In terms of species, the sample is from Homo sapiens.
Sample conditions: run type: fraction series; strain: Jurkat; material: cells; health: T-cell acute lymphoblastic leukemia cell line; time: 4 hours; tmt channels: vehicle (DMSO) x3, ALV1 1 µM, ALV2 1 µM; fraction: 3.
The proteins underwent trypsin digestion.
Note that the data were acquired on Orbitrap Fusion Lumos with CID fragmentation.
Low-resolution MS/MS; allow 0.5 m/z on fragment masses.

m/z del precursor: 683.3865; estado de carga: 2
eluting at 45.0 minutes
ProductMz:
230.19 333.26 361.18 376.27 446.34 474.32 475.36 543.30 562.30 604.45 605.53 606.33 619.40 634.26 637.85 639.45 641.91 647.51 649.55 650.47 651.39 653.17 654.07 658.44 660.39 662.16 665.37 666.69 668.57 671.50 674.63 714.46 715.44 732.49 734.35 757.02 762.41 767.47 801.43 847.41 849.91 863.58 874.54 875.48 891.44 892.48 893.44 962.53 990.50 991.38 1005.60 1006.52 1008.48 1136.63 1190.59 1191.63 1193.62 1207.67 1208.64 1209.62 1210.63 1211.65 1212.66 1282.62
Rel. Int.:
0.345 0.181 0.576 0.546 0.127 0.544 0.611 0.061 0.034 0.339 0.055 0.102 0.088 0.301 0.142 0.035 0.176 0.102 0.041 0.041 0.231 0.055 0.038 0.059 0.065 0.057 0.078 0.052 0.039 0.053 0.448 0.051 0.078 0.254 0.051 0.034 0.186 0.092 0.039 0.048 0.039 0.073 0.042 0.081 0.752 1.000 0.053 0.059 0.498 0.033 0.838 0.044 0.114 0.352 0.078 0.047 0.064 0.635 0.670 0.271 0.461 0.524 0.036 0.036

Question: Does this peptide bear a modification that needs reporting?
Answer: Yes. What should be reported: a TMT 6/10/11-plex tag on the N-terminus, carbamidomethylation on C3 and a TMT 6/10/11-plex tag on K7.

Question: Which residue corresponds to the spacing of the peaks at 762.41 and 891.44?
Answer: A difference of 129.03 is observed; it matches glutamate (E), residue mass 129.04.

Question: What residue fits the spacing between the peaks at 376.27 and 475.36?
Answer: gap=99.09; residue=valine (V); residue mass=99.07

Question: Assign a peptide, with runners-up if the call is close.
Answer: (+229.16)-MIC(+57.02)QEVK(+229.16)
Match confidence: very high
Alternative assignments: none

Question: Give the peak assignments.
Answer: {"376.27": "y1+", "475.36": "y2+", "604.45": "y3+", "732.49": "y4+", "892.48": "y5+", "1005.60": "y6+", "361.18": "b1+", "474.32": "b2+", "634.26": "b3+", "762.41": "b4+", "891.44": "b5+", "990.50": "b6+", "714.46": "y4-H2O+", "715.44": "y4-NH3+", "875.48": "y5-NH3+", "333.26": "a1+", "446.34": "a2+", "606.33": "a3+", "734.35": "a4+", "962.53": "a6+", "674.63": "precursor-H2O++", "605.53": "y3+ isotope", "893.44": "y5+ isotope", "991.38": "b6+ isotope", "1006.52": "y6+ isotope"}